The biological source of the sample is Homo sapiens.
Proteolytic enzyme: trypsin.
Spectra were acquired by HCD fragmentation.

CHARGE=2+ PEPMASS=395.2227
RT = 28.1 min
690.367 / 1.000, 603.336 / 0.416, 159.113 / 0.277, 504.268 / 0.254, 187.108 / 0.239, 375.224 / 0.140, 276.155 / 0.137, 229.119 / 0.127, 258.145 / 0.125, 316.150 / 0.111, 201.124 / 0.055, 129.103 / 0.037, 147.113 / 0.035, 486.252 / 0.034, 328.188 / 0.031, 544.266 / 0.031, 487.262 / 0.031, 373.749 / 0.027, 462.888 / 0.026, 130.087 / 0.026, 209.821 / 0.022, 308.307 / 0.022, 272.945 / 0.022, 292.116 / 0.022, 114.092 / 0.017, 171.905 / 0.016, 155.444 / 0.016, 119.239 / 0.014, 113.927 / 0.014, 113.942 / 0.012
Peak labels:
y1-H2O 129.103
y1-NH3 130.087
y1 147.113
a2 159.113
b2 187.108
int. VE-CO 201.124
int. VE 229.119
y2-H2O 258.145
y2 276.155
int. SVE 316.150
int. VEV 328.188
y3 375.224
y4-H2O 486.252
y4 504.268
y5 603.336
y6 690.367
Candidate: VSVEVEK [99%]
PTMs: none; Molecular formula: C34H60N8O13; Theoretical neutral mass: 788.4280 Da; Protein: Ketohexokinase (KHK, P50053); Location: 168-174; Taxon: Homo sapiens; Neutral mass: 788.431 Da